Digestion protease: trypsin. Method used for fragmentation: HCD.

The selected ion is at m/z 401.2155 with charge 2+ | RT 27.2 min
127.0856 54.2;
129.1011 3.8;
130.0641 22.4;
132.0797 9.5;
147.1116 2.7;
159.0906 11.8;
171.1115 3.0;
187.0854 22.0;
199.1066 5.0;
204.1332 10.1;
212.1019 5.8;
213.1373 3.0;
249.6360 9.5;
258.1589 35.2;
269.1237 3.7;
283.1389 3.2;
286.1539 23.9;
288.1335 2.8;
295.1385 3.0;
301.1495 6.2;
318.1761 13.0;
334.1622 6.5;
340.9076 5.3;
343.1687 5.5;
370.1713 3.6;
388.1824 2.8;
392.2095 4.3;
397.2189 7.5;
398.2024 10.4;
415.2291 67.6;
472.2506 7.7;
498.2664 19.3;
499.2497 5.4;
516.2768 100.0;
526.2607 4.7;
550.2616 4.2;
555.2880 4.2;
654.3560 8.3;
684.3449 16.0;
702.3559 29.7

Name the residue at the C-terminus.
Lysine (K)

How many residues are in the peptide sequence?
Peptide length = 7 residues.

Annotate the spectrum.
516.2768 [y5] | 415.2291 [y4] | 258.1589 [a2] | 702.3559 [y6] | 286.1539 [b2] | 498.2664 [y5-H2O] | 684.3449 [y6-H2O] | 318.1761 [y3] | 159.0906 [imm(W)] | 398.2024 [y4-NH3] | 204.1332 [y2] | 249.6360 [y5-H2O 2+] | 397.2189 [y4-H2O] | 301.1495 [y3-NH3] | 212.1019 [internal-PN] | 343.1687 [y6-NH3 2+] | 499.2497 [y5-NH3] | 199.1066 [internal-TP] | 392.2095 [precursor-H2O 2+] | 129.1011 [y1-H2O] | 269.1237 [internal-PNG] | 370.1713 [internal-TPNG] | 171.1115 [internal-TP-CO] | 288.1335 [internal-WT] | 147.1116 [y1]

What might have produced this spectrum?
VWTPNGK
Match confidence: 0.99
Close rivals: none close

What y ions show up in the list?
y1, y2, y3, y4, y5 and y6.

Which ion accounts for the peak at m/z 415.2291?
The annotation at m/z 415.2291 is y4, which stands for the last 4 residues (PNGK), charge 1+.